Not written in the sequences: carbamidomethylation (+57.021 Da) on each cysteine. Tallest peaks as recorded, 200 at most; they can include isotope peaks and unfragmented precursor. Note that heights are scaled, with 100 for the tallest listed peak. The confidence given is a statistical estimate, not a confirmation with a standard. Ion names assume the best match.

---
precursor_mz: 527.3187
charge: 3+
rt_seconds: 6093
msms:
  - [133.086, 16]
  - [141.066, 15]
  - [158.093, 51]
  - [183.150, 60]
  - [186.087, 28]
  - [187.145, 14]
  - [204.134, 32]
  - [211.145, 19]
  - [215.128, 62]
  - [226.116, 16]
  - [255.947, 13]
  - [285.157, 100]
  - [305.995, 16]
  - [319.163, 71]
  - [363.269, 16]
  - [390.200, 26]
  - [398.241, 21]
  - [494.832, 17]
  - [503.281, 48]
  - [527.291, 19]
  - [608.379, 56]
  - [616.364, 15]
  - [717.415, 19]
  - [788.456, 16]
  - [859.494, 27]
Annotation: 204.13: y_2 | 319.16: y_3 | 390.20: y_4 | 503.28: y_5 | 616.36: y_6 | 717.42: y_7 | 788.46: y_8 | 859.49: y_9 | 186.09: b_2 | 285.16: b_3 | 398.24: b_4 | 608.38: b_6 | 158.09: a_2 | 183.15: int(LP-CO) | 211.15: int(LP)
Peptide matches:
  NAVLPIIAATLLAN[Deamidated]GK | very strong
Chemical formula: C72H126N18O21
Calculated mass: 1578.9345 Da
Precursor error: -0.1 ppm
Bond coverage: 12 of 15
Protein match: UDP-N-acetylglucosamine 1-carboxyvinyltransferase (murA, Q18CL1)
Organism: Clostridioides difficile
Neutral mass: 1578.934 Da
Stretches of unproven order: N1-A2, P5-I6, G15-K16

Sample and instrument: The sample was taken from Clostridioides difficile 630. The sample: strain: 630; material: spores; extract: total spore proteins, urea 8 M. The digest was prepared with trypsin. The instrument was Q Exactive HF, and the fragmentation method was HCD.